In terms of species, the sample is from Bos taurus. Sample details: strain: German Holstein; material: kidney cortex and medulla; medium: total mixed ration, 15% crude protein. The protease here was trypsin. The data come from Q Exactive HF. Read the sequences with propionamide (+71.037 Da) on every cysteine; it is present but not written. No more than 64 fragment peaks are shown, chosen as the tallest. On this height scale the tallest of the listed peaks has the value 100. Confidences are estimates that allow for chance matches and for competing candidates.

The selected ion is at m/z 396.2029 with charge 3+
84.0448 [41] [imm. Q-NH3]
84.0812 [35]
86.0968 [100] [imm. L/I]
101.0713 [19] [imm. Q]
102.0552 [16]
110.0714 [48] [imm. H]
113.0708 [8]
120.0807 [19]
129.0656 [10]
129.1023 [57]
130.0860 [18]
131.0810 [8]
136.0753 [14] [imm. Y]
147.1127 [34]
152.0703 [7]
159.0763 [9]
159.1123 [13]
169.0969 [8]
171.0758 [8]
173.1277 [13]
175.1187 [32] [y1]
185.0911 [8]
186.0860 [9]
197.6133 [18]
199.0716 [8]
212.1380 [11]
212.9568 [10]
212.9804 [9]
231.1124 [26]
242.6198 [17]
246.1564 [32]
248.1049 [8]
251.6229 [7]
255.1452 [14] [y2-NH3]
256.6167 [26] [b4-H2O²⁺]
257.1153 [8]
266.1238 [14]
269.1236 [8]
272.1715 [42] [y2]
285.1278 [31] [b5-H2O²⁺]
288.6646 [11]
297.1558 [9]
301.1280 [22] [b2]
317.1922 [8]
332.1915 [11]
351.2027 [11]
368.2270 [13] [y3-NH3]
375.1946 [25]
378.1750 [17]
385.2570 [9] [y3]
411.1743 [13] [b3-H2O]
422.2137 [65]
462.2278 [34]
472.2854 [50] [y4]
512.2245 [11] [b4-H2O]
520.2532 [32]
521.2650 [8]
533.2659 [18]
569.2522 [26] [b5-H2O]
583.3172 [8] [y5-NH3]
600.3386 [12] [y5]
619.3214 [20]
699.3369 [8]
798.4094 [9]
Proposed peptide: HYQTGQSLPR
Conf.: 99%
Chemical formula: C51H79N17O16; Monoisotopic mass: 1185.5891 Da; Error: -1.9 ppm; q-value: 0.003; Precursor neutral mass: 1185.587 Da; Order not fixed by the main ion series: H1-Y2, Q3-G5